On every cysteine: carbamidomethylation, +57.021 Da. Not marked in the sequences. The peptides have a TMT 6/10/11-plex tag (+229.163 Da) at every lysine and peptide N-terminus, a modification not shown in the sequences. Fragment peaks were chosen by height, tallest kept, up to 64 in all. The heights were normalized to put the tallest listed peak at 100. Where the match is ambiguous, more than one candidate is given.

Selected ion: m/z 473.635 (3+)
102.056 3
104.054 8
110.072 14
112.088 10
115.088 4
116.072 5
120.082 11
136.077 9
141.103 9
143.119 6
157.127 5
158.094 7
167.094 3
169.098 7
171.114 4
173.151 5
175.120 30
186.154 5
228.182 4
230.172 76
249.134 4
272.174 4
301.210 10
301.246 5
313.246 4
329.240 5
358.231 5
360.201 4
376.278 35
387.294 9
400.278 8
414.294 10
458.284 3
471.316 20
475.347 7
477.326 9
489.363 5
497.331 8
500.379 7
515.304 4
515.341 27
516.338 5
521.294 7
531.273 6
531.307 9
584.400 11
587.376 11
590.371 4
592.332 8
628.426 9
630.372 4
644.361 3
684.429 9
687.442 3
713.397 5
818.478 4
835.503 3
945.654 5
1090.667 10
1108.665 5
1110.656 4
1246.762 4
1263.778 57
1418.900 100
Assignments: y1 +R = 175.12; y5 = 835.50; y8 +AAI = 1090.67; b1 +V = 329.24; b2 +A = 400.28; b3 +A = 471.32; b4 +I = 584.40; y1-NH3 = 158.09; y4-NH3 = 687.44; y5-NH3 = 818.48; a1 = 301.25; precursor = 1418.90; immonium M = 104.05; immonium R-NH3 = 112.09; tag ion = 230.17
Possible identities:
#1 VAAIMATKR	98%
Calculated mass: 1417.8845 Da | Cleavages seen: 5 of 8 | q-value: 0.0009 | Source protein: Cyclic pyranopterin monophosphate synthase (moaC, Q0KE68) | Protein's organism: Cupriavidus necator | Precursor neutral mass: 1417.883 Da

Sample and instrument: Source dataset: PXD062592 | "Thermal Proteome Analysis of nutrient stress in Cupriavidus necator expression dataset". The specimen is from Cupriavidus necator H16. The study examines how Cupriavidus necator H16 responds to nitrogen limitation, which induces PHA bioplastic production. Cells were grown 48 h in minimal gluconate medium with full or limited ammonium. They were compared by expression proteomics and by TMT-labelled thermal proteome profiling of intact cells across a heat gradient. Cleaved with trypsin. The data come from Q Exactive. Where isotope peaks gave a fragment's charge, it was converted to its singly charged m/z.